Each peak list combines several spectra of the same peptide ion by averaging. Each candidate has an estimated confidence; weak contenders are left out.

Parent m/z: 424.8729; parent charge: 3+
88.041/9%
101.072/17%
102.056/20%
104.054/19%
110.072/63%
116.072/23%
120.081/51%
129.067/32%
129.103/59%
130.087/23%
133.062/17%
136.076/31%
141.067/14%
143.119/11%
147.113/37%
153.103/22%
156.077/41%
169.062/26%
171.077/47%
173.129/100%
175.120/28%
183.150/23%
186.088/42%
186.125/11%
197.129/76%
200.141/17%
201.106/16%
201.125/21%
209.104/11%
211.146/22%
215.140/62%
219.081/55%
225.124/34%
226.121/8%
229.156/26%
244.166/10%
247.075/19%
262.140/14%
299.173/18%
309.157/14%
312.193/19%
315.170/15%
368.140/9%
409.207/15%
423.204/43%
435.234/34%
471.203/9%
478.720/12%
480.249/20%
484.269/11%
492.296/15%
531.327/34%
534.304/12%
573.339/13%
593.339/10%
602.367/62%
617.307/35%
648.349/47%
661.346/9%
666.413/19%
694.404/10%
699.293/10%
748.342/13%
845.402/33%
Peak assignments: 88.04 [imm(D)] | 101.07 [imm(Q)] | 102.06 [a1] | 104.05 [imm(M)] | 110.07 [imm(H)] | 120.08 [imm(F)] | 129.10 [y1-H2O] | 130.09 [y1-NH3] | 147.11 [y1] | 215.14 [a2] | 225.12 [b2-H2O] | 262.14 [y2] | 299.17 [int. LGQ] | 309.16 [y5²⁺] | 409.21 [y3] | 423.20 [y7²⁺] | 471.20 [int. HAFD] | 478.72 [y8-NH3²⁺] | 480.25 [y4] | 617.31 [y5] | 699.29 [int. PMHAFD] | 748.34 [y6] | 845.40 [y7]
ID: ELGQPMHAFDK, probability 99%
Modified residues: none | Chemical formula: C56H85N15O17S | Bond coverage: 7 of 10 | Source protein: Phenylalanine--tRNA ligase beta subunit (pheT, P07395) | Position in protein: 259-269 | Taxon: Escherichia coli | Residues the ladder does not order: E1-Q4

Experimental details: Organism(s): Escherichia coli. Ions fragmented via HCD.